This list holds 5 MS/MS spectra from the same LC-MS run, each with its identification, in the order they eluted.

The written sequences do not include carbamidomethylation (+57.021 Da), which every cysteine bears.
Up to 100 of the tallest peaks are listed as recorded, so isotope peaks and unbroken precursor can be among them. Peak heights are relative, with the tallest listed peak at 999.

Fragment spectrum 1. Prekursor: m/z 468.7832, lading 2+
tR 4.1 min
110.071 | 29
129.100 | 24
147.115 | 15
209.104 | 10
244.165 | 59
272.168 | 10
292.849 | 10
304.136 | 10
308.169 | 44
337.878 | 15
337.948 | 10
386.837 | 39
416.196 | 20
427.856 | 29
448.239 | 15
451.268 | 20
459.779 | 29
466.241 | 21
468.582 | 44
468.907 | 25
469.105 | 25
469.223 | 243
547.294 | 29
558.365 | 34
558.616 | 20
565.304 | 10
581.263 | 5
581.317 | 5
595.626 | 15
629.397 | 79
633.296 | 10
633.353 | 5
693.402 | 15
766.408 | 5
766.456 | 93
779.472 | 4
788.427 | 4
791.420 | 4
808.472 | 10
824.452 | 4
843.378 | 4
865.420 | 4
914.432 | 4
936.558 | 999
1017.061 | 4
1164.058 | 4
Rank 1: GLHASVKPK - firm, 99%
Error: -3.6 ppm; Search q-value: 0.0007
What each peak is:
  936.558 parent
  766.456 y7
  629.397 y6
  244.165 y2
  308.169 b3
  558.365 y5
  459.779 parent-H2O^2
  110.071 imm H
  547.294 b6-H2O
  466.241 b5
  147.115 y1
  693.402 b7
  565.304 b6

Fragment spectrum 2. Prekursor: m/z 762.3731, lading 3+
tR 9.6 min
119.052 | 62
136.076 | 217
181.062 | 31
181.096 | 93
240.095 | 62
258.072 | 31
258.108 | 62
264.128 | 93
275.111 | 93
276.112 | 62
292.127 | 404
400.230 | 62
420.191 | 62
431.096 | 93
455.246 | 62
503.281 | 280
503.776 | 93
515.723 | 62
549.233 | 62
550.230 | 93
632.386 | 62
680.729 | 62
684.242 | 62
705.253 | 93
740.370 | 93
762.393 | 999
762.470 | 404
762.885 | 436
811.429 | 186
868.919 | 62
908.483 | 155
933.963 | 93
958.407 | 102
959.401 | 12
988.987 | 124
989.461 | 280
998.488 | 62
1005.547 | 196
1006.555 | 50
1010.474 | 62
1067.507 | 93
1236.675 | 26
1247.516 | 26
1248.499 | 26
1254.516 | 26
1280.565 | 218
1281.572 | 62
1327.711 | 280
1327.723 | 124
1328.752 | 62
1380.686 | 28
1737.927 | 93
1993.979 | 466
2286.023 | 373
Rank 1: YQQEGNTHPPQPPPVSQQPR - good, 90%
Error: -0.4 ppm; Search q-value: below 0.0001
What each peak is:
  1993.979 y18
  292.127 b2
  503.281 y9^2
  1327.711 y12
  1280.565 b11
  136.076 imm Y
  1005.547 y9
  811.429 y7
  908.483 y8
  988.987 y18-NH3^2
  958.407 b8
  258.108 internal QE
  400.230 y3
  420.191 b3
  549.233 b4
  998.488 b18-H2O^2
  1281.572 b11 iso1
  1006.555 y9 iso1

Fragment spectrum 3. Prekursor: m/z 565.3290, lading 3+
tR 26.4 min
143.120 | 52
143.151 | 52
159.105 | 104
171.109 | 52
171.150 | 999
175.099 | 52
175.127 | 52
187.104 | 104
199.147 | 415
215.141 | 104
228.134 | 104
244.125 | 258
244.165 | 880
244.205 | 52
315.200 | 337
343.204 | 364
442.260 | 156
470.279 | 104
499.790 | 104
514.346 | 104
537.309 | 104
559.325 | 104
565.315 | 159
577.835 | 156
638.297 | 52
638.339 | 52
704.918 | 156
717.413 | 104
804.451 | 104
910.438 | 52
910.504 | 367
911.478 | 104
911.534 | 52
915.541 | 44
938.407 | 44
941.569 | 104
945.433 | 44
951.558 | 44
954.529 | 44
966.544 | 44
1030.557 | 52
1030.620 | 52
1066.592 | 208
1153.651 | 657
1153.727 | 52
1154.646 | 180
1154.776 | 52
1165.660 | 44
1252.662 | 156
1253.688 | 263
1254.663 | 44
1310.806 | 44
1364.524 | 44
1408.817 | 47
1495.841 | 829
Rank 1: VVSVGVPVEDLLKDPK - good, 90%
Error: -0.6 ppm; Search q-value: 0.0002
What each peak is:
  171.150 a2
  244.165 y2
  1495.841 y14
  1153.651 y10
  199.147 b2
  1154.646 y10 iso1
  442.260 b5
  704.918 y13^2
  559.325 parent-H2O^3
  717.413 b14-NH3^2
  1408.817 y13

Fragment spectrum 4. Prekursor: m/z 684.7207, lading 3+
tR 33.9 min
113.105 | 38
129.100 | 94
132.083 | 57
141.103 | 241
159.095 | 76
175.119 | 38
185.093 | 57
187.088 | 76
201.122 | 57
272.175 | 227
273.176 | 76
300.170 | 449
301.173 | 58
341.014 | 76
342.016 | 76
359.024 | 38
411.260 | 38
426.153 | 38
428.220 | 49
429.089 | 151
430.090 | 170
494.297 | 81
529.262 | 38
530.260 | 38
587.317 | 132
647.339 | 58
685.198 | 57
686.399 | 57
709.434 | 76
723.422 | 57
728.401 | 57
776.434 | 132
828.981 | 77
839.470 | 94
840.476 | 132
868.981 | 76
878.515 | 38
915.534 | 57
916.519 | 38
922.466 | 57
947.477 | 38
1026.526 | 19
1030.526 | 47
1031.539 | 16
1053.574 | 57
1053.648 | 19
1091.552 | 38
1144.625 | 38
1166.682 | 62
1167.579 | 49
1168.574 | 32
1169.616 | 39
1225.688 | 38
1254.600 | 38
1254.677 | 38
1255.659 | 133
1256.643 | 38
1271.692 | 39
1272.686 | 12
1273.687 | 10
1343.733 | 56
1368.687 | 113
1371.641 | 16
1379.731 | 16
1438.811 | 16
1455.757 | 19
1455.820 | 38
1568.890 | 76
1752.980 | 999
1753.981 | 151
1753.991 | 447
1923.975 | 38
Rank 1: LWPSLIAQLDTKVPDSLR - good, 90%
Error: -0.6 ppm; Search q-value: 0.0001
What each peak is:
  1752.980 y16
  300.170 b2
  1753.991 y16 iso1
  272.175 a2
  1753.981 y16 iso1
  587.317 y5
  776.434 y14-NH3^2
  839.470 b15^2
  159.095 imm W
  273.176 a2 iso1
  1568.890 y14
  301.173 b2 iso1
  185.093 internal PS
  201.122 internal SL
  728.401 y13^2
  915.534 y8
  1271.692 y11
  1455.820 y13
  175.119 y1
  411.260 internal PSLI
  1254.677 y11-NH3
  1438.811 y13-NH3
  1272.686 y11 iso1
  1273.687 y11 iso2

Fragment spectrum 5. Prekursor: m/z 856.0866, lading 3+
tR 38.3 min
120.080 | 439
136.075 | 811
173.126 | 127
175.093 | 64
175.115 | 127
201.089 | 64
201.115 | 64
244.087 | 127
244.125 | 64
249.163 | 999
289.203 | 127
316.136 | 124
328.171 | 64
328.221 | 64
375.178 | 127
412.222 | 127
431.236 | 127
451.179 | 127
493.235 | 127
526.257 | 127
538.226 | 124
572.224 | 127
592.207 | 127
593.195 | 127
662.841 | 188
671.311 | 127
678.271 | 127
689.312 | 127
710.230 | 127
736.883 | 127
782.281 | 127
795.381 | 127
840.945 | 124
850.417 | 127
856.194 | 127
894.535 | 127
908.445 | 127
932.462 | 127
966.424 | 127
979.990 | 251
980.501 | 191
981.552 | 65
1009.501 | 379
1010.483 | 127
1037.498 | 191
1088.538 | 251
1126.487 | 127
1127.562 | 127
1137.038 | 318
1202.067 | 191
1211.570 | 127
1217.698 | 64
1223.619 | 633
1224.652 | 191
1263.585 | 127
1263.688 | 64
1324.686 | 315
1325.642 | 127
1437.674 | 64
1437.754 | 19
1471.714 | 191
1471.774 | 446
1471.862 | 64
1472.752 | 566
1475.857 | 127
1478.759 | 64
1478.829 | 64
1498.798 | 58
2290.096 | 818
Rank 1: YLDTDTCLIFTTLDEYEGKLR - good, 90%
Error: +2.8 ppm; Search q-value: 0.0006
What each peak is:
  249.163 a2
  2290.096 y19
  136.075 imm Y
  1223.619 y10
  120.080 imm F
  1009.501 y8
  1137.038 y19-NH3^2
  1324.686 y11
  979.990 y16^2
  1037.498 y17^2
  1471.714 y12
  662.841 y11^2
  493.235 b4
  850.417 parent-NH3^3
  840.945 y14-NH3^2

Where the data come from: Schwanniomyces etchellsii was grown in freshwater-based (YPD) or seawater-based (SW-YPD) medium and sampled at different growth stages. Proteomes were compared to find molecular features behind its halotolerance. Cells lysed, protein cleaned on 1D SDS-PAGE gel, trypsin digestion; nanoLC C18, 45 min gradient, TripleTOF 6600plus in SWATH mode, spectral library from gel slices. Recorded for this sample: organism: Schwanniomyces etchellsii; strain: CECT 11406; material: yeast cells. Digest: trypsin. The experiment used TripleTOF 6600+ as its mass spectrometer.